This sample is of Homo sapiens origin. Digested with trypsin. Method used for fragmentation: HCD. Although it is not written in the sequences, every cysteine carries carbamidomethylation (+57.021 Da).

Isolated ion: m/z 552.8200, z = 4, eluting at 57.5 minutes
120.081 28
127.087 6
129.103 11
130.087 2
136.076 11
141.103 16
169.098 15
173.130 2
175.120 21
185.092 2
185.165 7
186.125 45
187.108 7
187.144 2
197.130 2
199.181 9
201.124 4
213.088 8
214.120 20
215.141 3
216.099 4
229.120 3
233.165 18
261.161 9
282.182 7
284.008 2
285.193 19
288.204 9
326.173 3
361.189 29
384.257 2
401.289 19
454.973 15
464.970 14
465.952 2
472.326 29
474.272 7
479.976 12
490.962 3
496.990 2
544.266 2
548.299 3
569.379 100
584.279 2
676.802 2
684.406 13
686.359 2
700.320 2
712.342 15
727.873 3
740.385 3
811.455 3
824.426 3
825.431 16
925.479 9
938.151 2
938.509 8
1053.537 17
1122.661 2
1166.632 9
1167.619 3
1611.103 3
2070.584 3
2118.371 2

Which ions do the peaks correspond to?
175.12 y1, 288.20 y2, 401.29 y3, 472.33 y4, 569.38 y5, 285.19 y5²⁺, 684.41 y6, 1122.66 y10, 811.46 y15²⁺, 214.12 b2, 361.19 b3, 474.27 b4, 1166.63 b11-NH3, 186.13 a2, 141.10 internal-PA-CO, 169.10 internal-PA, 185.09 internal-PD-CO, 201.12 internal-DI-CO, 213.09 internal-PD, 216.10 internal-TN, 229.12 internal-DI, 233.17 internal-FI-CO, 261.16 internal-FI, 282.18 internal-PAI, 326.17 internal-PDI, 120.08 immonium F

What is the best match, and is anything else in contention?
NVFIIGATNRPDIIDPAILR (near certain)